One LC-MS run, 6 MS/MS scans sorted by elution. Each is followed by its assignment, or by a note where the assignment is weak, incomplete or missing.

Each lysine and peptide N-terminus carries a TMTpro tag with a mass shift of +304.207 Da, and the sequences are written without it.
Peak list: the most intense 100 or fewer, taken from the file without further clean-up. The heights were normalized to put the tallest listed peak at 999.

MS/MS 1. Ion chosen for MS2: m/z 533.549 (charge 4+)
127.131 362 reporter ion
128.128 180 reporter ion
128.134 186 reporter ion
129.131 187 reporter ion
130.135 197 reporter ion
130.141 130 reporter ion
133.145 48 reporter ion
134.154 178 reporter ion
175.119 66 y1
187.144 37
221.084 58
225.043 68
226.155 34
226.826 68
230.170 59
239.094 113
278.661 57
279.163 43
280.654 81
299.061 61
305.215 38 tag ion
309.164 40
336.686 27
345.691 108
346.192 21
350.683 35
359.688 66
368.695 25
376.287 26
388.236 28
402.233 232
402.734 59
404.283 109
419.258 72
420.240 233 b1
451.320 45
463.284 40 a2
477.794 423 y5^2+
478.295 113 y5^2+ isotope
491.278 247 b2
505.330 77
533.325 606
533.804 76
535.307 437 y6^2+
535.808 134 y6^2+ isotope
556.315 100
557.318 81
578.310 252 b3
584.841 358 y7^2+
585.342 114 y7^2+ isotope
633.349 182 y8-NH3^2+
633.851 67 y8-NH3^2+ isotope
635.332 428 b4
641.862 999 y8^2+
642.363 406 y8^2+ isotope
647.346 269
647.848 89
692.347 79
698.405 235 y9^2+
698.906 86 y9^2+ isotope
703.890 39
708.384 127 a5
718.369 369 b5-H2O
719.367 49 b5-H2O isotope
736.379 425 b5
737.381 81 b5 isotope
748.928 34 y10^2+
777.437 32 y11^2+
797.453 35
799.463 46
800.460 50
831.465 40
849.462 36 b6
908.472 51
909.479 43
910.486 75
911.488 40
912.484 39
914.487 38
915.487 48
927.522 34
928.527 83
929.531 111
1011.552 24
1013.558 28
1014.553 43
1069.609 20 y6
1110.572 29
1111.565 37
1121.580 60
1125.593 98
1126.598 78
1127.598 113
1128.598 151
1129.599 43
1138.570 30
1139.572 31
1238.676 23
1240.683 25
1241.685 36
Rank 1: DASGTINVDID(-18.01)HKR
How sure: probable, 85%
Could also be: anything else, unlikely, 15%

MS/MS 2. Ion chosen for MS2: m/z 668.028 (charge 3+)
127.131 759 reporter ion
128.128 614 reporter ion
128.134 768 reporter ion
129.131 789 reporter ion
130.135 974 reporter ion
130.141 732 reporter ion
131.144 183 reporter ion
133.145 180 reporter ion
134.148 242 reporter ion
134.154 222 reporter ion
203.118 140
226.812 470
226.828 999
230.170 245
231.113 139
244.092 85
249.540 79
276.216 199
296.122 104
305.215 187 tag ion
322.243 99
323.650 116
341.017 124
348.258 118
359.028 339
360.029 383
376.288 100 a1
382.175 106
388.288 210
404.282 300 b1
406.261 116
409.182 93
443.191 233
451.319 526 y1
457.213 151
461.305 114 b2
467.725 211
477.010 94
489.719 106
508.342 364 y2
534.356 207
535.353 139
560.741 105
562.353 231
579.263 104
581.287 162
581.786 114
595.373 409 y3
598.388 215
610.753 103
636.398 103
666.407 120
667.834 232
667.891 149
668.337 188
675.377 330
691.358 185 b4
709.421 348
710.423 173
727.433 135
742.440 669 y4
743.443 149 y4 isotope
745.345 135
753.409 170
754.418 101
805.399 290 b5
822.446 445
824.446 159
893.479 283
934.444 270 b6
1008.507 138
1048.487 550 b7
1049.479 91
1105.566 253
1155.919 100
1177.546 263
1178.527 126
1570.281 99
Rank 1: VGN(+0.98)DNENLVFSGK
How sure: probable, 95%

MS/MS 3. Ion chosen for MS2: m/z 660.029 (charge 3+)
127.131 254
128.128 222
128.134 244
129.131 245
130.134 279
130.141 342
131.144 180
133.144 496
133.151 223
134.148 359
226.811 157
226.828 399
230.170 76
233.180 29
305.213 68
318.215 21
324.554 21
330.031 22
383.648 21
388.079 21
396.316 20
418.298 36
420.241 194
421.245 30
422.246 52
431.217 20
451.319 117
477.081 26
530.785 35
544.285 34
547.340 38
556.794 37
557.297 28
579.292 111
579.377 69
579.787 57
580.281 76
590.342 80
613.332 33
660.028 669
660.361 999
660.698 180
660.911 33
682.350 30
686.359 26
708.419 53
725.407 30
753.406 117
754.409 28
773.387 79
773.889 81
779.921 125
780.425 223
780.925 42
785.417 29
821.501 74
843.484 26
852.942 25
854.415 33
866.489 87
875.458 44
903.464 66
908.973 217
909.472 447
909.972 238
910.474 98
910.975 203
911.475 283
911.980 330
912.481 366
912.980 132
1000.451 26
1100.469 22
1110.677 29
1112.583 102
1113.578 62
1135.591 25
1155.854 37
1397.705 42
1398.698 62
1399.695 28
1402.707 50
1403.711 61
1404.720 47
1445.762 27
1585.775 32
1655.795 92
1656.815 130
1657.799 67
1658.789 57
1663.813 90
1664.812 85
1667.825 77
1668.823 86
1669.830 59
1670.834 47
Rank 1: no peptide assigned

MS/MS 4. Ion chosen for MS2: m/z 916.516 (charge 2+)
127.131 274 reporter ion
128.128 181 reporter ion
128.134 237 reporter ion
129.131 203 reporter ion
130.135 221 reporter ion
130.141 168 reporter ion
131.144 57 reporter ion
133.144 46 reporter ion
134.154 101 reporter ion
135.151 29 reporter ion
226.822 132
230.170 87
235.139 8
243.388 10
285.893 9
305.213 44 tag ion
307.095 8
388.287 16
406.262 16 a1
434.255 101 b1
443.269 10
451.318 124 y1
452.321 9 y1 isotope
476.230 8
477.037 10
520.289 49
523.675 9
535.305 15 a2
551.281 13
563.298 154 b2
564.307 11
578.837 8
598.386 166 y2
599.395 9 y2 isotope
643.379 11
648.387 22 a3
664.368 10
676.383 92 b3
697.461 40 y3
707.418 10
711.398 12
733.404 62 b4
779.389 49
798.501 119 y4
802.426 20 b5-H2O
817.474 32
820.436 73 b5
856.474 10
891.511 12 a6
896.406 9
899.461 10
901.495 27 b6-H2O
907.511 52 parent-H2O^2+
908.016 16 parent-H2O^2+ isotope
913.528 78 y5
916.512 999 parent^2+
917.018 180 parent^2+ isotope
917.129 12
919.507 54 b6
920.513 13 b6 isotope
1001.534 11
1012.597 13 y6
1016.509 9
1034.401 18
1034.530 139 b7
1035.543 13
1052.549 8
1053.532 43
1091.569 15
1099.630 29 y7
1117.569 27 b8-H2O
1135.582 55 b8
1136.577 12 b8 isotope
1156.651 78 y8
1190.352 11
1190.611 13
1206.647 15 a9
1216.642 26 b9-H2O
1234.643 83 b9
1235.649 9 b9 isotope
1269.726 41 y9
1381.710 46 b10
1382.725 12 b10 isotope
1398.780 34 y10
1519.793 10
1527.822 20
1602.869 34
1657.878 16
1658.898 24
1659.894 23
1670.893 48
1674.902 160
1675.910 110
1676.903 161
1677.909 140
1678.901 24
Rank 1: EEIGSVDTVFK
How sure: confident, 99%

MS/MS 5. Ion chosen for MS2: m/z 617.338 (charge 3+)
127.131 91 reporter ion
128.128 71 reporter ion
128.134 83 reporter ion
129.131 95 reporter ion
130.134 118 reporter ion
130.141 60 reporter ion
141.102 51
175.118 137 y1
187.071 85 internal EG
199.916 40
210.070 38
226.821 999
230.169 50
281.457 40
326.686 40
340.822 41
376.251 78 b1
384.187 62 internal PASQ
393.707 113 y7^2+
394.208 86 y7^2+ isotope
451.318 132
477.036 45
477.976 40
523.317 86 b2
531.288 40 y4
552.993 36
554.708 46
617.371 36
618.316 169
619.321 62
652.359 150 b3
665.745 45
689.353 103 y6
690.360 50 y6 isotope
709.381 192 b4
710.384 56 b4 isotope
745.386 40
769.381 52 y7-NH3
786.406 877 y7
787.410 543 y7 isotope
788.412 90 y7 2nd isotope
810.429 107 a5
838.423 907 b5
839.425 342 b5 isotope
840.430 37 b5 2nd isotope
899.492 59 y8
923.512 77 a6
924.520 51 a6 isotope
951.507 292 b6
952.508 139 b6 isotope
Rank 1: AFEGELIPASQIDR
How sure: confident, 99%

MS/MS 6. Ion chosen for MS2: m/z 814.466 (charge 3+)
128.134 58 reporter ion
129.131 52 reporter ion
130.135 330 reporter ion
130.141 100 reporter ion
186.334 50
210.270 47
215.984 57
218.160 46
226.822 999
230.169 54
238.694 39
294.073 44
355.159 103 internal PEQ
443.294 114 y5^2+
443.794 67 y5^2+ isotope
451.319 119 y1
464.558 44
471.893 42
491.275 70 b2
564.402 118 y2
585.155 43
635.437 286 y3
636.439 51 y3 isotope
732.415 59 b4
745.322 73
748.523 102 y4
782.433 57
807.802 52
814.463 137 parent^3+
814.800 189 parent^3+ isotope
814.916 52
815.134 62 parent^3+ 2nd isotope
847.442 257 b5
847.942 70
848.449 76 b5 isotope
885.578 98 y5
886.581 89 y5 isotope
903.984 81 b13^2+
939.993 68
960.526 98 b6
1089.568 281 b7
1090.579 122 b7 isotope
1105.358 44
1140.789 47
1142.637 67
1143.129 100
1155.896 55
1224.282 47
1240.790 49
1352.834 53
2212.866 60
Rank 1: GQ(+0.98)IQDIEPEQIHLAIK
How sure: probable, 95%

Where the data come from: Cleavage enzyme: trypsin. MS instrument: Orbitrap Fusion Lumos.